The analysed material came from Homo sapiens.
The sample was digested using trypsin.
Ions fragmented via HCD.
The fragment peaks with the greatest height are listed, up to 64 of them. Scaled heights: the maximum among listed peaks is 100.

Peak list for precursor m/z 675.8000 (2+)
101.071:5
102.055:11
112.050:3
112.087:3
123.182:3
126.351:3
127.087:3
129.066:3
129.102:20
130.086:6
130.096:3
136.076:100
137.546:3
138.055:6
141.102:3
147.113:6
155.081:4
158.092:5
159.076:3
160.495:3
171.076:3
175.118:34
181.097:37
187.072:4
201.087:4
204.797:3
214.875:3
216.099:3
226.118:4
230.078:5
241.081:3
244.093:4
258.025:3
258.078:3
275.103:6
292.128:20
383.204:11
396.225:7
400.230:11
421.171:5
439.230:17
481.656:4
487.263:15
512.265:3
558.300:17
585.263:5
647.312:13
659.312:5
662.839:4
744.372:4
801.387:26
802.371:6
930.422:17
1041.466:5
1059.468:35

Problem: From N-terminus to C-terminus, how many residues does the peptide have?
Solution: It contains 12 residues.

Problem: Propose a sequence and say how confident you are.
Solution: YQEQ(deam)GGEASPQR
Confidence in the match: confident

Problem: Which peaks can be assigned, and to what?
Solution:
m/z 101.071: immonium Q
m/z 102.055: immonium E
m/z 112.087: immonium R-NH3
m/z 136.076: immonium Y
m/z 158.092: y1-NH3+
m/z 159.076: internal AS
m/z 175.118: y1+
m/z 187.072: internal Q(deam)G
m/z 201.087: internal EA
m/z 226.118: internal PQ
m/z 244.093: internal Q(deam)GG
m/z 275.103: b2-NH3+
m/z 292.128: b2+
m/z 383.204: y3-NH3+
m/z 400.230: y3+
m/z 421.171: b3+
m/z 487.263: y4+
m/z 558.300: y5+
m/z 585.263: y11-H2O++
m/z 744.372: y7+
m/z 801.387: y8+
m/z 930.422: y9+
m/z 1041.466: y10-H2O+
m/z 1059.468: y10+

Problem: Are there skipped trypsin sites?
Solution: Missed cleavages: none.

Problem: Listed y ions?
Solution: y1, y3, y4, y5, y7, y8, y9 and y10.

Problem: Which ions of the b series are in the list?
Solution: b2 and b3.

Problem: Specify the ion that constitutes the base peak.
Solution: m/z 136.076 = immonium Y; the immonium ion of tyrosine.